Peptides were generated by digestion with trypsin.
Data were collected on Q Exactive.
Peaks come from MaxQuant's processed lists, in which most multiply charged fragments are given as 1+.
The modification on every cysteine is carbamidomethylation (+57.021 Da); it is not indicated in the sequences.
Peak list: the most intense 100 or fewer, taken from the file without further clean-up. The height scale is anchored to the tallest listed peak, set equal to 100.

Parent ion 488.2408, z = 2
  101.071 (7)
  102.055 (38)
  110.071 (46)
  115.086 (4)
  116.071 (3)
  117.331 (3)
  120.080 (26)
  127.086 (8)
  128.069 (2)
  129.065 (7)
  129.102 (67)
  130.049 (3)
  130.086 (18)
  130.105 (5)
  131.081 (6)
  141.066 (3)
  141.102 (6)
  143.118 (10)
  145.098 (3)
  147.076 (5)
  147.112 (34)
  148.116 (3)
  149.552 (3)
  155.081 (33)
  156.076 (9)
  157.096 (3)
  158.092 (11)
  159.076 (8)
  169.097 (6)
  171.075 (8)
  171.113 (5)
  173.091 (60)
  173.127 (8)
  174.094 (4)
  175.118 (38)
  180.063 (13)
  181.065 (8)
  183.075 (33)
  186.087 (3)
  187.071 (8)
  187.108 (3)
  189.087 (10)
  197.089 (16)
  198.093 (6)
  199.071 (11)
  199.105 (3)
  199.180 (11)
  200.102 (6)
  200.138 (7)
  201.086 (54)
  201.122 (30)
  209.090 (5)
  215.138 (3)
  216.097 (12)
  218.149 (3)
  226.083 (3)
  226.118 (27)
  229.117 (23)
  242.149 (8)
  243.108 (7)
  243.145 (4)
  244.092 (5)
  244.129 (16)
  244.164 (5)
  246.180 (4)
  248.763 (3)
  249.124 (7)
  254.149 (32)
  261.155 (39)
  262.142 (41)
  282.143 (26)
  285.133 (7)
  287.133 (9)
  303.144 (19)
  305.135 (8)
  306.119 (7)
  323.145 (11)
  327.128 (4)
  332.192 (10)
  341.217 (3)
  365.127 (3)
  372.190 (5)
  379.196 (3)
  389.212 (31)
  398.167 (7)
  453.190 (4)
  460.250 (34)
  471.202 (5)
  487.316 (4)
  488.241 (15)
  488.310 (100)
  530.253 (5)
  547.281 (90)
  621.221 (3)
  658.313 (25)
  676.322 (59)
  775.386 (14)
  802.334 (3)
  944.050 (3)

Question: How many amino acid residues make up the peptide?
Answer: A total of 10 residues.

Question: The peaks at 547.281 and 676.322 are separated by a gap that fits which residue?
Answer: The peaks are 129.041 apart, matching glutamate (E) with residue mass 129.043.

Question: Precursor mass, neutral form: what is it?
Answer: The expression (m/z − 1.00728) × 2 evaluates to 974.467 Da.

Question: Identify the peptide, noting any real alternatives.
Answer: EAVESAGANK [very strong]

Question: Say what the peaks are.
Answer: y(6)+ 547.281 | y(1)-H2O+ 129.102 | a(2)+ 173.091 | y(7)+ 676.322 | b(2)+ 201.086 | y(2)+ 261.155 | a(1)+ 102.055 | y(5)+ 460.250 | y(1)+ 147.112 | b(2)-H2O+ 183.075 | y(4)+ 389.212 | internal VE-CO 201.122 | b(3)-H2O+ 282.143 | y(7)-H2O+ 658.313 | internal VE 229.117 | y(1)-NH3+ 130.086 | y(2)-NH3+ 244.129 | precursor++ 488.241 | y(8)+ 775.386 | internal SAG 216.097 | internal AN-CO 158.092 | y(3)+ 332.192 | internal AV-CO 143.118 | internal SAGA 287.133 | internal SA 159.076 | internal AG-CO 101.071 | internal GAN 243.108 | internal AG 129.065 | internal SA-CO 131.081 | internal AGA 200.102 | y(4)-NH3+ 372.190 | y(6)-NH3+ 530.253 | internal AV 171.113 | y(1)-H2O+ 13C 130.105 | a(2)+ 13C 174.094 | y(2)-H2O+ 243.145 | y(8)-H2O++ 379.196 | internal SA-H2O 141.066 | internal AN 186.087 | y(1)+ 13C 148.116

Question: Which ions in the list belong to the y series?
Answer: y1, y2, y3, y4, y5, y6, y7 and y8.